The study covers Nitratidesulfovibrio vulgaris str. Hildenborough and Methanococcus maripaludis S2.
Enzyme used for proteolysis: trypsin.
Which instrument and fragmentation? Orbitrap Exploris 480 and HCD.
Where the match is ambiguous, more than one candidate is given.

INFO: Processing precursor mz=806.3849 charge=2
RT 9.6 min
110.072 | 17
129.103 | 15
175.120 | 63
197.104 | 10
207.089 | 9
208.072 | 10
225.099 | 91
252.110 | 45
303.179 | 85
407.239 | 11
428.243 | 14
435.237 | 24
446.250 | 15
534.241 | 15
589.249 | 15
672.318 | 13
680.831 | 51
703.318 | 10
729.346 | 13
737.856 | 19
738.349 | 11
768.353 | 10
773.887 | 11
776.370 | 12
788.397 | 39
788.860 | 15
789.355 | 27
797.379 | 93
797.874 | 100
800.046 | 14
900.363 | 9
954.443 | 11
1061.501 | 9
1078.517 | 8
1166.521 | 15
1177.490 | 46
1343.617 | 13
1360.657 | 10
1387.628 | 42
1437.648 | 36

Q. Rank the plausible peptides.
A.
1. HNPANPHWPDRDR [0.99]

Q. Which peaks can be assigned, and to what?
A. 797.874 [precursor-NH3++], 797.379 [precursor-H2O++], 175.120 [y1], 680.831 [y11++], 252.110 [b2], 1437.648 [b12], 737.856 [y12++], 110.072 [immonium H], 534.241 [b5], 1166.521 [b10], 446.250 [y3], 428.243 [y3-H2O], 672.318 [y11-NH3++], 729.346 [y12-NH3++], 1343.617 [y11-NH3], 954.443 [b8], 768.353 [b7], 1360.657 [y11], 1061.501 [y8-NH3], 1078.517 [y8]

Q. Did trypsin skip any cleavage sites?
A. Number missed: 1, directly after R11.

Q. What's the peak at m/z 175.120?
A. m/z 175.120 is labelled y1, which refers to the last residue (R), charge 1+.

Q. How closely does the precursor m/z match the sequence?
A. Theoretical m/z = 806.3798, thus error = +6.3 ppm.

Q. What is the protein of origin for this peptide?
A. Transketolase (tkt, Q728S3, Nitratidesulfovibrio vulgaris), residues 47 to 59.